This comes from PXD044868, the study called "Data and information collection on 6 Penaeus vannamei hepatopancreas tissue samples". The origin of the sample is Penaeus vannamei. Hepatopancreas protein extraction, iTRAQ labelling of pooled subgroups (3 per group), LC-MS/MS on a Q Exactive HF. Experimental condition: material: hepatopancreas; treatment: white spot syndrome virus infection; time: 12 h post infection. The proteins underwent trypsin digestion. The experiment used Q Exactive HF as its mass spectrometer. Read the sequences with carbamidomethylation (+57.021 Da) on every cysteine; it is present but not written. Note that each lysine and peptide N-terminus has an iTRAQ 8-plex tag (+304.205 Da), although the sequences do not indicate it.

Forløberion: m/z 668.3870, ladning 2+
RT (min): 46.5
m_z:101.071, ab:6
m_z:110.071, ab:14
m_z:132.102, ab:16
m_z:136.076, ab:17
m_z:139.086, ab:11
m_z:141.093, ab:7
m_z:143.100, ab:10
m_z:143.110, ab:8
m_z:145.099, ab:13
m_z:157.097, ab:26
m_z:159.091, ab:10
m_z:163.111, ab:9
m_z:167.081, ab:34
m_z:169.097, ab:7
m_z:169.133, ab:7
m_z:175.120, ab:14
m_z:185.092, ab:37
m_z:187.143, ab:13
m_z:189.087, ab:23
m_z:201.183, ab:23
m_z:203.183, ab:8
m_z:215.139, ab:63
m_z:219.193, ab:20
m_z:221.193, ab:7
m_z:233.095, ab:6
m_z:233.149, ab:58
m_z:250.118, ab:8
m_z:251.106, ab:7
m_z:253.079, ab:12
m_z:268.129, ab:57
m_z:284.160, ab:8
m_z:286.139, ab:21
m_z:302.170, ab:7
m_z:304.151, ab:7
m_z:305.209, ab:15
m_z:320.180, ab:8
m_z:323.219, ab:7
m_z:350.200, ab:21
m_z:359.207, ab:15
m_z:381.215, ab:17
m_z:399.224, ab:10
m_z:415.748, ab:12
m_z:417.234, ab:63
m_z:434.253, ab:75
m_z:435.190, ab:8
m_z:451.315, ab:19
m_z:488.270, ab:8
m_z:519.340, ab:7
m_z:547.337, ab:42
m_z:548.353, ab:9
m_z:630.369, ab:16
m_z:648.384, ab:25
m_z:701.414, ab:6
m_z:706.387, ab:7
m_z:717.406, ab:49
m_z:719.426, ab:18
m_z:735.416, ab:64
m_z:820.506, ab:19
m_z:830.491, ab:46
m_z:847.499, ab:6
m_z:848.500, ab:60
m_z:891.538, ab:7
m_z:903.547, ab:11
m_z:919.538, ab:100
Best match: EITSLAPSTI - 50% / EITSLAPSTL - 50%
The sequence fits with Ile and with Leu.
What each peak is (best match):
132.102  y1
233.149  y2
320.180  y3
417.234  y4
488.270  y5
434.253  b1
547.337  b2
648.384  b3
735.416  b4
848.500  b5
919.538  b6
215.139  y2-H2O
302.170  y3-H2O
399.224  y4-H2O
630.369  b3-H2O
717.406  b4-H2O
830.491  b5-H2O
519.340  a2
820.506  a5
891.538  a6
157.097  internal PS-CO
167.081  internal PS-H2O
169.097  internal AP
185.092  internal PS
189.087  internal TS
268.129  internal PST-H2O
286.139  internal PST